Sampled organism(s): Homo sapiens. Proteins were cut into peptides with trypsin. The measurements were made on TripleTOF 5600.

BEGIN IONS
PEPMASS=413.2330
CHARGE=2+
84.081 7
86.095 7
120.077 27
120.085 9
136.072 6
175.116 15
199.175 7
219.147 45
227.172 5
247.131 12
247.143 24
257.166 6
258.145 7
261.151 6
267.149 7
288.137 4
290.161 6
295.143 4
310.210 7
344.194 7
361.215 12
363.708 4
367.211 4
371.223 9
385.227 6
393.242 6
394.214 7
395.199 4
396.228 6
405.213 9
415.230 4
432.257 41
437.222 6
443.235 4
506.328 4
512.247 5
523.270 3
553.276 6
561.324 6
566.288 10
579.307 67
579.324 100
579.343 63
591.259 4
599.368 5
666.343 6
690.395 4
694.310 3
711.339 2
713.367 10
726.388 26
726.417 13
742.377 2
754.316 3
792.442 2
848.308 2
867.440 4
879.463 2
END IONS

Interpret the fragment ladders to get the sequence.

Precursor m/z 413.2330 at 2+ works out to 824.451 Da neutral mass.

Beginning at water plus a proton (19.018), read the y ions from the C-terminus:
y1 175.116: +156.098 = R
y ion 361.215: +186.099 = a gap consistent with W, or S + V
y ion 432.257: +71.042 = A
y ion 579.324: +147.067 = F
y ion 726.388: +147.064 = F
Remainder from the last y ion to MH+: 99.07 = V

Reading from the N-terminal end, the b series starts at a proton (1.007):
b2 247.143: +246.136 = a gap consistent with F + V
b3 394.214: +147.071 = F

Putting the steps together: VFFA<gap 186.099>R. This is not a full sequence.

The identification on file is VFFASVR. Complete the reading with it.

SV weighs 186.100, for the gap of 186.099.
The whole peptide comes to 824.454 Da, against 824.451 measured.

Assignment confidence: confident
What each peak is: {"175.116": "y1", "361.215": "y3", "432.257": "y4", "579.324": "y5", "290.161": "y5(2+)", "726.388": "y6", "247.143": "b2", "394.214": "b3", "257.166": "y2-NH3", "344.194": "y3-NH3", "415.230": "y4-NH3", "561.324": "y5-H2O", "219.147": "a2", "258.145": "internal-ASV", "267.149": "internal-FF-CO", "295.143": "internal-FF", "405.213": "internal-FASV"}